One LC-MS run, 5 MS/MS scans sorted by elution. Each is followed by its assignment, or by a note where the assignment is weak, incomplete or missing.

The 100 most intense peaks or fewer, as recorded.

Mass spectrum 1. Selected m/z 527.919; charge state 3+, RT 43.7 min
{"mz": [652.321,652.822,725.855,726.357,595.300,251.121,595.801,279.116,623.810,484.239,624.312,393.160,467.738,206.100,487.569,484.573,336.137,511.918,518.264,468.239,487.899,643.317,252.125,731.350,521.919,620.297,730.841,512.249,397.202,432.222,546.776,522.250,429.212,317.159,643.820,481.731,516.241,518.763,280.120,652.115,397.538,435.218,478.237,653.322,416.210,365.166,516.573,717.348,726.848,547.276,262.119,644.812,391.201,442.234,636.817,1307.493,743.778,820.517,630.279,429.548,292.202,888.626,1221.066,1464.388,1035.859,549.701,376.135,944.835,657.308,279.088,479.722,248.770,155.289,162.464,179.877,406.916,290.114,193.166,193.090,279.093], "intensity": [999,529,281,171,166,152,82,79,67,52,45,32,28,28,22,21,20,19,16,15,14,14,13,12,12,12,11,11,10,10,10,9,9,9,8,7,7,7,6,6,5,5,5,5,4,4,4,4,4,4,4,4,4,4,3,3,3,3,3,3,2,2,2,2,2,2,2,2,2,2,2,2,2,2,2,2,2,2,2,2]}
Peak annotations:
620.297	y_6
432.222	y_8²⁺ +SR
467.738	y_9²⁺ +A
518.264	y_10²⁺ +T
546.776	y_11²⁺ +G
595.300	y_12²⁺ +P
623.810	y_13²⁺ +G
416.210	y_13³⁺
652.321	y_14²⁺ +G
435.218	y_14³⁺
725.855	y_15²⁺ +F
484.239	y_15³⁺
279.116	b_2 +MF
336.137	b_3 +G
393.160	b_4 +G
481.731	b_10²⁺
643.317	y_14-H2O²⁺
717.348	y_15-NH3²⁺
251.121	a_2
365.166	a_4
521.919	precursor-H2O³⁺
262.119	int(FGG)
252.125	a_2 iso1
280.120	b_2 iso1
468.239	y_9²⁺ iso1
484.573	y_15³⁺ iso1
518.763	y_10²⁺ iso1
522.250	precursor-H2O³⁺ iso1
547.276	y_11²⁺ iso1
595.801	y_12²⁺ iso1
624.312	y_13²⁺ iso1
643.820	y_14-H2O²⁺ iso1
652.822	y_14²⁺ iso1
653.322	y_14²⁺ iso2
726.357	y_15²⁺ iso1
ID: MFGGPGTASRPSSSRS
Probability: 90%

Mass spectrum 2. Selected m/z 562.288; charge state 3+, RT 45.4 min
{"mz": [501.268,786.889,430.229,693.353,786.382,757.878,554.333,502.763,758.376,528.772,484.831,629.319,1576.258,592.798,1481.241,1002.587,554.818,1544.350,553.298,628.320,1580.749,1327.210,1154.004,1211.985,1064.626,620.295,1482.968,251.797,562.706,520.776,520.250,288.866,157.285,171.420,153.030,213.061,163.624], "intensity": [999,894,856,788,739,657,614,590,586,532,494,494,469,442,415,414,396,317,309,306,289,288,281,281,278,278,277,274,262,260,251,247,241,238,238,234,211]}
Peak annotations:
430.229	y_4
501.268	y_5 +A
629.319	y_6 +Q
693.353	y_13²⁺
757.878	y_14²⁺ +E
786.382	y_15²⁺ +G
528.772	b_10²⁺
592.798	b_11²⁺ +Q
628.320	b_12²⁺ +A
520.250	b_10-NH3²⁺
758.376	y_14²⁺ iso1
786.889	y_15²⁺ iso1
ID: LGEAQKLNDSQAPKAD
Probability: 90%

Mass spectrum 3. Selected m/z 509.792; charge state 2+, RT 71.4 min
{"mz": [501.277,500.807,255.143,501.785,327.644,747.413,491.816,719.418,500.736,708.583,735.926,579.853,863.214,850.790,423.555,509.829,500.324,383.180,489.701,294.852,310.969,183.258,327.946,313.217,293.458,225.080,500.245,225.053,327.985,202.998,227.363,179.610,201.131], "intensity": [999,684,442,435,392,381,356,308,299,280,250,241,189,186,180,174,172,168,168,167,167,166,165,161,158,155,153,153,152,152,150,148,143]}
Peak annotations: no ion series assigned
ID: no reliable match

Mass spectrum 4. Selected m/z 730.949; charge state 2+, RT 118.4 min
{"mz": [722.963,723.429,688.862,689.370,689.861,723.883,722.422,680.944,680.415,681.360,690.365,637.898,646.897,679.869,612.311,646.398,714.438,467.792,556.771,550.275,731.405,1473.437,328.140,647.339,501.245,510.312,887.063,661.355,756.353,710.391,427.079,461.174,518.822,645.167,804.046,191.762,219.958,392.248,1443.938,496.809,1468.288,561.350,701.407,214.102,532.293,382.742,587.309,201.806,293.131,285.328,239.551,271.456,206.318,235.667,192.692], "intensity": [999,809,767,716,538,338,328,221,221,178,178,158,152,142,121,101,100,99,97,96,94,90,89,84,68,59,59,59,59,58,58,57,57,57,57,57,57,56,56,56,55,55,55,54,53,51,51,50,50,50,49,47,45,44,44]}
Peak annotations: no ion series assigned
ID: no confident match

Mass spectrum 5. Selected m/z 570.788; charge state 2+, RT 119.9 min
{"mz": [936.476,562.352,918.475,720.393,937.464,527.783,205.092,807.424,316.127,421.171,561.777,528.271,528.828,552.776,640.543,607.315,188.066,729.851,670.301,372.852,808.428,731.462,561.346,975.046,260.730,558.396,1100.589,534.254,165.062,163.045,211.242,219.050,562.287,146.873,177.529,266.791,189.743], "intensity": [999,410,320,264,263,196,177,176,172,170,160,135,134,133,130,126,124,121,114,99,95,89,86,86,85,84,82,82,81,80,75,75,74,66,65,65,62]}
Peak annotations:
205.092	y_1 +W
421.171	y_3 +SE
534.254	y_4 +L
607.315	b_5
720.393	b_6 +L
807.424	b_7 +S
936.476	b_8 +E
316.127	y_2-H2O
918.475	b_8-H2O
561.777	precursor-H2O²⁺
808.428	b_7 iso1
ID: EVHIQLSEW
Probability: 98%

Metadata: Derived from Homo sapiens. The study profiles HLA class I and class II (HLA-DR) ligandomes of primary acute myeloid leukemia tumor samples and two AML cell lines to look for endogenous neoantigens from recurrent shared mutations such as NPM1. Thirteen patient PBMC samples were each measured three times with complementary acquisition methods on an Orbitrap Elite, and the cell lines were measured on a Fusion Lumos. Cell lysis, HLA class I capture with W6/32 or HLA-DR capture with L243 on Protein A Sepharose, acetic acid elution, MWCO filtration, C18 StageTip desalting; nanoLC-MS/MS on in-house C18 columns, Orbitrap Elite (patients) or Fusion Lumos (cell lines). The sample: material: peripheral blood mononuclear cells; clinical group: acute myeloid leukemia; extract: HLA-bound peptides (immunoprecipitation). A protease was not used on the sample before the peptides were measured. Fragmentation used: CID.